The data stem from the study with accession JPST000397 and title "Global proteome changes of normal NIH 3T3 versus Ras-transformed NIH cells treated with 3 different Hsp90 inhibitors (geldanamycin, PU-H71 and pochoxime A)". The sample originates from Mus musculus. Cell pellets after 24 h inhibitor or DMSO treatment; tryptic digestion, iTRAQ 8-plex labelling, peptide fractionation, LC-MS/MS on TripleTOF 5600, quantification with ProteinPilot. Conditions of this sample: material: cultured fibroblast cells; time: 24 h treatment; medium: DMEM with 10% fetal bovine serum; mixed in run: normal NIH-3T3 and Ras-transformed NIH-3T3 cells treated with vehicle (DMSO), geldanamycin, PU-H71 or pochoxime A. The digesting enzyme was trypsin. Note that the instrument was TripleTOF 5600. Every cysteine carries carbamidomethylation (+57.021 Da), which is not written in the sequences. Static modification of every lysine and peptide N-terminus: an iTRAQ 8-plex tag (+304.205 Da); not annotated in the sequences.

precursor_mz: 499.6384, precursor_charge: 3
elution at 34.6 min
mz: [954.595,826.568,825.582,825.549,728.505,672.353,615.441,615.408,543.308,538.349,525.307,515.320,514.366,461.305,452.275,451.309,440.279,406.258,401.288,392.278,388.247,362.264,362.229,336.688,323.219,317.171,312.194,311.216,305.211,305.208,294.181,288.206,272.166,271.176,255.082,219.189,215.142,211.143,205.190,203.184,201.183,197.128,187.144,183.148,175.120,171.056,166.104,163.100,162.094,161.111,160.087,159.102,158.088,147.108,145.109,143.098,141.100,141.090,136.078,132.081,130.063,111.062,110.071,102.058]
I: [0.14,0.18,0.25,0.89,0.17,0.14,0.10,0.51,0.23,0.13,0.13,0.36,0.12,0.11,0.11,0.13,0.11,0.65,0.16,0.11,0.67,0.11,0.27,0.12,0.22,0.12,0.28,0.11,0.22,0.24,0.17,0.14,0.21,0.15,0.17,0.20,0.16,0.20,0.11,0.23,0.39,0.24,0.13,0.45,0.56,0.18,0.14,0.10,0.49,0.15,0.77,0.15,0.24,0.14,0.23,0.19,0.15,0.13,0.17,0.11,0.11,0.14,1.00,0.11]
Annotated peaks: 175.120 y1 +R, 288.206 y2 +L, 401.288 y3 +L, 514.366 y4 +L, 615.408 y5 +T, 728.505 y6 +L, 825.549 y7 +P, 954.595 y8 +E, 406.258 b1 +T, 272.166 b2++ +H, 672.353 b3 +E, 336.688 b3++, 271.176 y2-NH3, 525.307 b2-H2O, 515.320 a2, 294.181 internal PLT-H2O, 312.194 internal PLT, 110.071 immonium H, 305.211 tag ion
Suggested sequence: THEPLTLLLR
Est. probability: 99%
Mods: only the fixed ones
Precursor mass error: -6.4 ppm
Explained intensity: 40%
Protein match: CST complex subunit CTC1 (Ctc1, Q5SUQ9)
Location: 1129-1138
Organism: Mus musculus
Neutral mass: 1495.893 Da